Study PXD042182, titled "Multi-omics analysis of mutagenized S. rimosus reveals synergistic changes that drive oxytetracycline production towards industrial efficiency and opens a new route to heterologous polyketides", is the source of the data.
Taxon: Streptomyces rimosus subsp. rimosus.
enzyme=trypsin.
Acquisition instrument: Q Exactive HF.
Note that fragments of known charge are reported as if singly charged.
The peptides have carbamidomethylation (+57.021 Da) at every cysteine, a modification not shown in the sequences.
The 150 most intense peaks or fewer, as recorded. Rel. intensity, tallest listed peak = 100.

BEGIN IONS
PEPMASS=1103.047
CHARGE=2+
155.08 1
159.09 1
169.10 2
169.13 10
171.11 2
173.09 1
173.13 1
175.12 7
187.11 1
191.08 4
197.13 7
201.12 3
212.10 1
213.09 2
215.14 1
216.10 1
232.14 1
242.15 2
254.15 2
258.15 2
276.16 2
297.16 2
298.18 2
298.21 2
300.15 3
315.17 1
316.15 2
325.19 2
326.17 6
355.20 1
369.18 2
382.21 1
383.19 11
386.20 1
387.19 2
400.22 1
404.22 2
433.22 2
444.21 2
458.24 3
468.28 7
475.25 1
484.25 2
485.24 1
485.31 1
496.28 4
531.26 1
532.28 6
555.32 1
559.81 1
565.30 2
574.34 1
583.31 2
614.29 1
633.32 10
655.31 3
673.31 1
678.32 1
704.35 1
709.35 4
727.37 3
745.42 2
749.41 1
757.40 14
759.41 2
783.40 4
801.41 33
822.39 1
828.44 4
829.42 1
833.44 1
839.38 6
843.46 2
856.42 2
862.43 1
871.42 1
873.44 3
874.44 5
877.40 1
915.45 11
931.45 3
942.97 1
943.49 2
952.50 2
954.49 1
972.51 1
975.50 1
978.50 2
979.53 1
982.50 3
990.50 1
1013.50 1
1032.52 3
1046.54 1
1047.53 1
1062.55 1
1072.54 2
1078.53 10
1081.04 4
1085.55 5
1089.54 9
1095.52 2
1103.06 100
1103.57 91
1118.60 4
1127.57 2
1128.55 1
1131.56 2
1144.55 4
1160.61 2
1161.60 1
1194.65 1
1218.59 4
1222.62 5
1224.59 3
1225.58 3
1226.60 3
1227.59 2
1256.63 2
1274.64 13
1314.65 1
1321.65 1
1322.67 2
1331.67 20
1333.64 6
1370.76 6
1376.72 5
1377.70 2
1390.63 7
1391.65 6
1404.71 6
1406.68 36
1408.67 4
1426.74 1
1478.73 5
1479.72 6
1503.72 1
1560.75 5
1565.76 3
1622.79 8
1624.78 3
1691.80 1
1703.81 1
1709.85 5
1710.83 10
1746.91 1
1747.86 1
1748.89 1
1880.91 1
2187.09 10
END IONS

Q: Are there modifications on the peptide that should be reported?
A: No.

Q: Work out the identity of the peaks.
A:
| m/z | ion |
|---|---|
| 276.16 | y(2) |
| 404.22 | y(3) |
| 475.25 | y(4) |
| 532.28 | y(5) |
| 633.32 | y(6) |
| 704.35 | y(7) |
| 801.41 | y(8) |
| 915.45 | y(9) |
| 1078.53 | y(10) |
| 1274.64 | y(12) |
| 1331.67 | y(13) |
| 1478.73 | y(14) |
| 1565.76 | y(15) |
| 783.40 | y(15)++ |
| 1622.79 | y(16) |
| 197.13 | b(2) |
| 326.17 | b(3) |
| 383.19 | b(4) |
| 496.28 | b(5) |
| 583.31 | b(6) |
| 727.37 | b(8) |
| 874.44 | b(9) |
| 931.45 | b(10) |
| 1127.57 | b(12) |
| 258.15 | y(2)-H2O |
| 386.20 | y(3)-H2O |
| 387.19 | y(3)-NH3 |
| 1256.63 | y(12)-H2O |
| 1314.65 | y(13)-NH3 |
| 1691.80 | y(17)-H2O |
| 565.30 | b(6)-H2O |
| 709.35 | b(8)-H2O |
| 856.42 | b(9)-H2O |
| 169.13 | a(2) |
| 298.18 | a(3) |
| 355.20 | a(4) |
| 468.28 | a(5) |
| 555.32 | a(6) |
| 155.08 | int(GP) |
| 169.10 | int(PA) |
| 171.11 | int(GL) |
| 173.09 | int(AT) |
| 173.13 | int(LS-CO) |
| 201.12 | int(LS) |
| 212.10 | int(NP) |
| 254.15 | int(GPV) |
| 300.15 | int(EGL) |
| 315.17 | int(GLSG) |
| 1479.72 | y(14) isotope |

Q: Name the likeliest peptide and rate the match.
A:
1) PVEGLSGSFGPVYNPATGAQEK	confident, 99%

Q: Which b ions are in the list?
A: b2, b3, b4, b5, b6, b8, b9, b10 and b12.

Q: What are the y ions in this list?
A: y2, y3, y4, y5, y6, y7, y8, y9, y10, y12, y13, y14, y15 and y16.